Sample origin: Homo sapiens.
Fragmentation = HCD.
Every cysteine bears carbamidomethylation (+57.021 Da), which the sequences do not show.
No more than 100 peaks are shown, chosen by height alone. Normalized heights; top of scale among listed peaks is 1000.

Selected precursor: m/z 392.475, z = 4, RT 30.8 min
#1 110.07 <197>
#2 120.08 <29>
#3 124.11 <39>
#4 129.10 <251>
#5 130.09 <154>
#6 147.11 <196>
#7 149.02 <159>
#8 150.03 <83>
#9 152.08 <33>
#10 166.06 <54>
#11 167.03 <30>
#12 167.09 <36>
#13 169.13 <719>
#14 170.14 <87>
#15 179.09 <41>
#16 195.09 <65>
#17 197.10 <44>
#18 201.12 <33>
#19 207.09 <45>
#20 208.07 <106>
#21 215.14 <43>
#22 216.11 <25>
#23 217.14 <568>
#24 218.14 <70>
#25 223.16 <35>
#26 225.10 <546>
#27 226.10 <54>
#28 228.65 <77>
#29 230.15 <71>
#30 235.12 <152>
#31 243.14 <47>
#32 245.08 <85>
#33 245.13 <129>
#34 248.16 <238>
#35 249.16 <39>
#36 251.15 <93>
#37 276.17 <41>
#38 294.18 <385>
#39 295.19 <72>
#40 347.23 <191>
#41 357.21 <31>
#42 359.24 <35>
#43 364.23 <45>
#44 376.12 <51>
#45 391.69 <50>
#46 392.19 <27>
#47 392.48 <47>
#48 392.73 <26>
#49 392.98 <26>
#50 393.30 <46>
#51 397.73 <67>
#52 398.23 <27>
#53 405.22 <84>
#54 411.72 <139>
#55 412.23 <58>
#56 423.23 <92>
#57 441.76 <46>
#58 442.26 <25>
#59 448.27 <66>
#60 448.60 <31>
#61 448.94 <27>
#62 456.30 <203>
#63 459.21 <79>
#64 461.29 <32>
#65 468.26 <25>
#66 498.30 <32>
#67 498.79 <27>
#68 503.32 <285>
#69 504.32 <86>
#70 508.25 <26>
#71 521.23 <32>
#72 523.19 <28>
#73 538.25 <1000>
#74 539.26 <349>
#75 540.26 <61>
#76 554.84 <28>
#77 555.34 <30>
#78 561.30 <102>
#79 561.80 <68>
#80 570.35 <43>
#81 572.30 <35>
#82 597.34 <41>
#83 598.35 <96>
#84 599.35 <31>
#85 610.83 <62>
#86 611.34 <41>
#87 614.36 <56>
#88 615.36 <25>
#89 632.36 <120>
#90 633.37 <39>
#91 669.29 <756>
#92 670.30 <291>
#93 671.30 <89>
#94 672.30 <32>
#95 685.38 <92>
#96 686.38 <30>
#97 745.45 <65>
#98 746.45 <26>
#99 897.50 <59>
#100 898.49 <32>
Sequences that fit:
1. SHPHILHLEGVVTK (prob. 99%)
Modifications: none; Chemical formula: C71H115N21O19; Share of listed intensity explained: 37%; Source protein: Ephrin type-A receptor 1 (EPHA1, P21709); Residues: 681-694; Precursor neutral mass: 1565.871 Da
Fragment ions: [(147.11, "y1+"), (248.16, "y2+"), (347.23, "y3+"), (503.32, "y5+"), (632.36, "y6+"), (745.45, "y7+"), (441.76, "y8++"), (498.30, "y9++"), (554.84, "y10++"), (448.27, "y12+++"), (225.10, "b2+"), (459.21, "b4+"), (572.30, "b5+"), (685.38, "b6+"), (411.72, "b7++"), (468.26, "b8++"), (561.30, "b10++"), (610.83, "b11++"), (129.10, "y1-H2O+"), (130.09, "y1-NH3+"), (230.15, "y2-H2O+"), (215.14, "y4-NH3++"), (614.36, "y6-H2O+"), (207.09, "b2-H2O+"), (197.10, "a2+"), (392.48, "precursor++++"), (357.21, "int(GVVT)"), (364.23, "int(HIL)"), (461.29, "int(PHIL)"), (598.35, "int(PHILH)"), (110.07, "imm(H)"), (226.10, "b2+ iso1"), (249.16, "y2+ iso1"), (392.73, "precursor++++ iso1"), (392.98, "precursor++++ iso2"), (412.23, "b7++ iso1"), (448.60, "y12+++ iso1"), (448.94, "y12+++ iso2"), (498.79, "y9++ iso1"), (504.32, "y5+ iso1"), (555.34, "y10++ iso1"), (561.80, "b10++ iso1"), (599.35, "int(PHILH) iso1"), (615.36, "y6-H2O+ iso1"), (633.37, "y6+ iso1"), (686.38, "b6+ iso1"), (746.45, "y7+ iso1")]